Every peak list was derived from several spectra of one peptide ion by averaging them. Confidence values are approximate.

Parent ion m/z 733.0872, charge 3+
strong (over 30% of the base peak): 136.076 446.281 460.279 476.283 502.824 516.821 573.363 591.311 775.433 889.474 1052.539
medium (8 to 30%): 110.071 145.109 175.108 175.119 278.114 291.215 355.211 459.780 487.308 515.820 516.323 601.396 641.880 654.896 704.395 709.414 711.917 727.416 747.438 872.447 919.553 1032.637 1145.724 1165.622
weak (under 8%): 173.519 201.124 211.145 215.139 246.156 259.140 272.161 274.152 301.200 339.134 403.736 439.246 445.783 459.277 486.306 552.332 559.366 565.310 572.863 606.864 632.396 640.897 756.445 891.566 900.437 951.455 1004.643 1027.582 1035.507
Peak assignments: 136.076 -> Y immonium | 145.109 -> intact tag | 175.119 -> y1 | 201.124 -> internal-SL | 211.145 -> internal-PL | 215.139 -> internal-LT | 246.156 -> a1 | 259.140 -> y2-NH3 | 274.152 -> b1 | 278.114 -> internal-YN | 355.211 -> b3 2+ | 403.736 -> b4 2+ | 460.279 -> b5 2+ | 476.283 -> y4 | 516.821 -> b6 2+ | 573.363 -> b7 2+ | 591.311 -> y5 | 654.896 -> b8 2+ | 704.395 -> y6 | 709.414 -> b3 | 711.917 -> b9 2+ | 727.416 -> precursor-NH3 3+ | 747.438 -> b10 2+ | 775.433 -> y7 | 872.447 -> y8-NH3 | 889.474 -> y8 | 891.566 -> a5 | 919.553 -> b5 | 1004.643 -> a6 | 1032.637 -> b6 | 1035.507 -> y9-NH3 | 1052.539 -> y9 | 1145.724 -> b7 | 1165.622 -> y10
Putative peptide: [iTRAQ4plex]-EYK[iTRAQ4plex]PLIIYNAIDSLTR
Confidence in the match: 0.99
Mods: an iTRAQ 4-plex tag on the N-terminus and an iTRAQ 4-plex tag on K3
Theoretical neutral mass: 2196.2398 Da
Share of listed intensity explained: 74%
Bond coverage: 12 of 15
Residues the ladder does not order: Y2-K3, S13-T15

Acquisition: Material from Plasmodium falciparum was analysed. Dissociation method: HCD.